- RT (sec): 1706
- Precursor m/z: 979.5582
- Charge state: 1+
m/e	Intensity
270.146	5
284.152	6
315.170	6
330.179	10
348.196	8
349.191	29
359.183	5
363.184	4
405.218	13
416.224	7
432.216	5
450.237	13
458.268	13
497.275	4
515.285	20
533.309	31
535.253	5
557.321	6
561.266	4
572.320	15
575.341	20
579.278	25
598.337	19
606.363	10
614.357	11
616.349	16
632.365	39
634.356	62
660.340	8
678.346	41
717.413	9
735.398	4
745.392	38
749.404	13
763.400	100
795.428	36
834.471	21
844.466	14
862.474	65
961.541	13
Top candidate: ALYGKTEVV - very high
Modifications: none | Theoretical neutral mass: 978.5386 Da | Mass error: +12.6 ppm | Intensity explained: 72% | Protein match: Caskin-2 (CASKIN2, Q8WXE0) | Protein positions: 229-237 | Taxon: Homo sapiens
Peak labels:
575.34	y(5)
632.37	y(6)
795.43	y(7)
348.20	b(3)
405.22	b(4)
533.31	b(5)
634.36	b(6)
763.40	b(7)
862.47	b(8)
614.36	y(6)-18
616.35	b(6)-18
745.39	b(7)-18
844.47	b(8)-18
606.36	a(6)
735.40	a(7)
834.47	a(8)
961.54	precursor-18
349.19	internal YGK
450.24	internal YGKT
458.27	internal KTEV

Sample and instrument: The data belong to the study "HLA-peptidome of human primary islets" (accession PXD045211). The sample material stems from Homo sapiens. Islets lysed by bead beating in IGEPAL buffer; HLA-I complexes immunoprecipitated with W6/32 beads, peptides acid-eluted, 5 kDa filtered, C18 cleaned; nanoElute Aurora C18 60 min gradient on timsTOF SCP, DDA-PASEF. Sample conditions: material: pancreatic islets; clinical group: non-diabetic donor; treatment: none (untreated); extract: HLA class I-bound peptides (W6/32 immunoprecipitation). These peptides were analyzed without prior protease digestion. Analysis was carried out on timsTOF SCP.